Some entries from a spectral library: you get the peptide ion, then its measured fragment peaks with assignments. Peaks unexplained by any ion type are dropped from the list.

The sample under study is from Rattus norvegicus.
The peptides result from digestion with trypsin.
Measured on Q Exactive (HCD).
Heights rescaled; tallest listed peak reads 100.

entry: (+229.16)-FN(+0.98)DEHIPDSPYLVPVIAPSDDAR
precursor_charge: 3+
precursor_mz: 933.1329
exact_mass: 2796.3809
mass: [110.072, 120.081, 136.075, 169.133, 175.119, 185.092, 197.128, 213.087, 230.170, 233.128, 246.156, 261.123, 282.108, 300.119, 310.212, 361.182, 374.207, 377.239, 381.249, 397.171, 415.146, 437.201, 492.265, 493.741, 560.234, 599.782, 607.292, 643.299, 660.294, 673.316, 731.332, 736.334, 764.844, 773.352, 829.893, 844.414, 845.399, 873.393, 943.483, 958.482, 986.477, 1023.512, 1040.536, 1139.600, 1198.547, 1811.913]
i: [25, 10, 8, 15, 12, 4, 11, 4, 22, 8, 36, 12, 9, 19, 5, 14, 9, 7, 3, 3, 3, 33, 20, 4, 8, 3, 19, 3, 17, 4, 15, 20, 3, 13, 8, 16, 11, 52, 7, 16, 61, 2, 100, 13, 3, 4]
label: ["immonium H", "immonium F", "immonium Y", "int. VP-CO", "y1", "int. SP", "int. VP", "int. PD", "tag ion", "int. PY-CO", "y2", "int. PY", "int. PDS-H2O", "int. PDS", "int. LVP", "y3", "int. PYL", "b1", "int. PVIA", "int. PDSP", "int. PSDD", "b5^2", "b2", "b6^2", "int. PDSPY", "b8^2", "b3", "b9^2", "y6", "int. PDSPYL", "y7", "b4", "b11-NH3^2", "b11^2", "b12^2", "y8", "a5", "b5", "y9", "a6", "b6", "y10-NH3", "y10", "y11", "b8", "y17"]
Est. probability: 99%

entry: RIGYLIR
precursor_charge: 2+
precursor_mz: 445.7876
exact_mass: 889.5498
mass: [112.087, 157.109, 158.092, 175.119, 271.176, 288.204, 462.290, 490.286, 575.375, 603.370, 621.380, 688.458, 716.453, 734.463]
i: [8, 4, 18, 95, 11, 3, 19, 79, 38, 100, 2, 25, 15, 13]
label: ["immonium R-NH3", "y1-H2O", "y1-NH3", "y1", "y2-NH3", "y2", "a4", "b4", "a5", "b5", "y5", "a6", "b6", "y6"]
Est. probability: 90%

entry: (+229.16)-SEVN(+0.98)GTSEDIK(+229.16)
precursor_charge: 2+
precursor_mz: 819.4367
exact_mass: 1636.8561
mass: [230.170, 289.207, 317.202, 376.276, 418.250, 428.234, 446.245, 489.360, 517.318, 545.313, 604.386, 642.331, 660.340, 717.361, 733.429, 810.430, 905.441, 921.509, 960.519, 978.530, 1006.489, 1034.485, 1075.547, 1076.532, 1093.557, 1131.500, 1149.510, 1192.626, 1262.596, 1321.675]
i: [60, 5, 19, 40, 14, 3, 56, 70, 14, 32, 13, 3, 100, 6, 4, 14, 2, 4, 6, 64, 2, 6, 4, 3, 28, 4, 37, 10, 6, 3]
label: ["tag ion", "a1", "b1", "y1", "a2", "b2-H2O", "b2", "y2", "a3", "b3", "y3", "b4-H2O", "b4", "b5", "y4", "precursor-H2O^2", "b7", "y6", "y7-H2O", "y7", "a8", "b8", "y8-H2O", "y8-NH3", "y8", "b9-H2O", "b9", "y9", "b10", "y10"]
Est. probability: 99%

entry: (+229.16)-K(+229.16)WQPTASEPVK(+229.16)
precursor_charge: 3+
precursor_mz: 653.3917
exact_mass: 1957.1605
mass: [230.170, 286.702, 294.217, 376.275, 387.257, 451.286, 475.344, 499.813, 541.331, 550.337, 572.397, 585.855, 587.428, 620.362, 629.371, 647.391, 647.721, 683.430, 684.887, 693.892, 701.439, 773.507, 788.471, 859.508, 873.572, 901.560, 960.555, 1057.608, 1386.779]
i: [70, 11, 14, 64, 24, 85, 13, 6, 6, 36, 100, 22, 16, 7, 20, 7, 12, 6, 10, 22, 9, 9, 20, 24, 8, 19, 8, 29, 7]
label: ["tag ion", "y3^2", "b1^2", "y1", "b2^2", "b3^2", "y2", "b4^2", "b5-H2O^2", "b5^2", "y3", "b6^2", "b1", "b7-H2O^2", "b7^2", "precursor-H2O^3", "precursor-NH3^3", "y4-H2O", "b8-H2O^2", "b8^2", "y4", "b2", "y5", "y6", "a3", "b3", "y7", "y8", "b8"]
Est. probability: 99%